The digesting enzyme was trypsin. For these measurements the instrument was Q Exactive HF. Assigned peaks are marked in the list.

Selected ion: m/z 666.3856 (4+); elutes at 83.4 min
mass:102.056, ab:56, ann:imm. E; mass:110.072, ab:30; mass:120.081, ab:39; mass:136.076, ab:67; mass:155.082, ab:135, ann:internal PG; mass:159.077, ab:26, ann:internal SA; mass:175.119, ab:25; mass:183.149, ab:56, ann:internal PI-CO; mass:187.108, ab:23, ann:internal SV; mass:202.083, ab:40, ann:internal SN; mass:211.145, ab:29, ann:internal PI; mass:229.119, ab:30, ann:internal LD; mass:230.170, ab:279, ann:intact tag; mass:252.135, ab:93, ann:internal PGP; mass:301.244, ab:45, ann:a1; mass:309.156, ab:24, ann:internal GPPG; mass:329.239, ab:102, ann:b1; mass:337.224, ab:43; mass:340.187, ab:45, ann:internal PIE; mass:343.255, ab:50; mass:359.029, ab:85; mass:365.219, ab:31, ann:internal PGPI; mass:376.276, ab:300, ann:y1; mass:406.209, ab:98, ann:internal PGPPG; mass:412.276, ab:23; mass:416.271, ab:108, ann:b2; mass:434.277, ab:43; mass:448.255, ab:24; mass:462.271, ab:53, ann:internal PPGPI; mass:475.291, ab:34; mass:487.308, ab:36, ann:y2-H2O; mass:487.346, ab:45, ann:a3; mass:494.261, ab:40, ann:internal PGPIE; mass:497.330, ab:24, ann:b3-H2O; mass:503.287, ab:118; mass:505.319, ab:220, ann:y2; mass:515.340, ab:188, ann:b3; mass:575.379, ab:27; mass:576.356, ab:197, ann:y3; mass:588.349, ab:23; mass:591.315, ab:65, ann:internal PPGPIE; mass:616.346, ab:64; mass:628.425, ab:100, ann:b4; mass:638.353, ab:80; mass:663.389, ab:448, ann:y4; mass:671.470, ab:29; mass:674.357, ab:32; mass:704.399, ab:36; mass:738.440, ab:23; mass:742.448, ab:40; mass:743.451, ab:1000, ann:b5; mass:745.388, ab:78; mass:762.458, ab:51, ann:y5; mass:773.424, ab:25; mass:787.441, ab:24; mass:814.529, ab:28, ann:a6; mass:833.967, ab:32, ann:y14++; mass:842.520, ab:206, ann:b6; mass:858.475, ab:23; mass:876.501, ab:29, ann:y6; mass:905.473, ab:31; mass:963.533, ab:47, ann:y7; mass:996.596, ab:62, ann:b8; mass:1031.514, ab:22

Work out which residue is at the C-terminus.
Lysine (K).

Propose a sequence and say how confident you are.
[TMT6plex]-VSVLDVPGPPGPIEISNVSAEK[TMT6plex], probability 99%